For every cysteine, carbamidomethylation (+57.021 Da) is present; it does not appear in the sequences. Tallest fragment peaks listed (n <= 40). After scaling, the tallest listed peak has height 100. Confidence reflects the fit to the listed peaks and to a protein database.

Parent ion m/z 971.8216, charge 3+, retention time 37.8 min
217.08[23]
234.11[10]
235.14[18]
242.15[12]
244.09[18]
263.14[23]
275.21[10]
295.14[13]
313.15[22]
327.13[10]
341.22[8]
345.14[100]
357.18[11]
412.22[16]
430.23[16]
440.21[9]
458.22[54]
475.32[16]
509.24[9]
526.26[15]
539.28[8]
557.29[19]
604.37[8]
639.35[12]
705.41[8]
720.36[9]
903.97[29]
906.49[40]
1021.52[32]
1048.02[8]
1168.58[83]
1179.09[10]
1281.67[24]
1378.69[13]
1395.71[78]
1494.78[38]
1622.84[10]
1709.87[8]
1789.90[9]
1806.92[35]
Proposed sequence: TDQLVYVSSNPSQVNIFDSNTESLKK
Probability: 99%
Chemical formula: C126H201N33O46 | Calculated monoisotopic mass: 2912.4403 Da | Mass error: +0.9 ppm | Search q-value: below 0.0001 | Protein match: Hypothetical lipoprotein (Fjoh_1394, A5FK45) | Residues: 47-72 | Protein's organism: Flavobacterium johnsoniae
Peak annotations:
* 217.08 = b2
* 235.14 = internal VY-CO
* 242.15 = internal QL
* 244.09 = internal DQ
* 263.14 = internal VY
* 275.21 = y2
* 295.14 = internal PSQ-H2O
* 313.15 = internal PSQ
* 327.13 = b3-H2O
* 341.22 = internal QLV
* 345.14 = b3
* 357.18 = internal DQL
* 412.22 = internal PSQV
* 430.23 = a4
* 440.21 = b4-H2O
* 458.22 = b4
* 475.32 = y4
* 526.26 = internal PSQVN
* 539.28 = b5-H2O
* 557.29 = b5
* 604.37 = y5
* 639.35 = internal PSQVNI
* 705.41 = y6
* 720.36 = b6
* 903.97 = y16 2+
* 906.49 = y8
* 1021.52 = y9
* 1048.02 = y19 2+
* 1168.58 = y10
* 1179.09 = y21 2+
* 1281.67 = y11
* 1378.69 = y12-NH3
* 1395.71 = y12
* 1494.78 = y13
* 1622.84 = y14
* 1709.87 = y15
* 1789.90 = y16-NH3
* 1806.92 = y16

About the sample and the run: The sample comes from Flavobacterium johnsoniae UW101. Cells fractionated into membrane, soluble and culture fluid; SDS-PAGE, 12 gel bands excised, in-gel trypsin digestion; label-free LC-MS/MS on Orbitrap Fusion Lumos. Sample conditions: strain: UW101; extract: SDS-PAGE gel bands, trypsin digest. Enzyme: trypsin. These spectra were measured on Orbitrap Fusion Lumos.